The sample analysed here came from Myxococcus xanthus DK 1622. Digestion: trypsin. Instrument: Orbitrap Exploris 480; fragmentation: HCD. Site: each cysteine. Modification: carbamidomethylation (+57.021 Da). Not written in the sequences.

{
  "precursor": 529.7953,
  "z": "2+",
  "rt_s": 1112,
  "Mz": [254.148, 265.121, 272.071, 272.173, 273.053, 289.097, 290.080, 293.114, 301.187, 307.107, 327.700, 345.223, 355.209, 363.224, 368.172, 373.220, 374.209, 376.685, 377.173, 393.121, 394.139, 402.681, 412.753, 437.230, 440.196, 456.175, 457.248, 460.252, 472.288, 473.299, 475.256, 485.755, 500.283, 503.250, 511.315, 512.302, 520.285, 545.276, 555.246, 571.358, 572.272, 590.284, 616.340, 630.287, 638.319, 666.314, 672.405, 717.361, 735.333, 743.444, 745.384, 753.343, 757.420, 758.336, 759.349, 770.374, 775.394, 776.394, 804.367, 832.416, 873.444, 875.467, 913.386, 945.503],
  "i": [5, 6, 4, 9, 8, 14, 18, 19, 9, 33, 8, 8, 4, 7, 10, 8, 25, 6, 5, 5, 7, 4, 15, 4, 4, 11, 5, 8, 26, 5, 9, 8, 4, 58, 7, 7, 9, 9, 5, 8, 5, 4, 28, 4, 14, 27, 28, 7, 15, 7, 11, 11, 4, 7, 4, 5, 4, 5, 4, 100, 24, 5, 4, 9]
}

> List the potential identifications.
LLSEGVDAVR, very high, 99%

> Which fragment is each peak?
m/z 345.223: y3
m/z 460.252: y4
m/z 616.340: y6
m/z 745.384: y7
m/z 832.416: y8
m/z 945.503: y9

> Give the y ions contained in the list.
y3, y4, y6, y7, y8 and y9.

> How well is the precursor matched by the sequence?
Referenced to the computed m/z of 529.7957, the error is -0.7 ppm.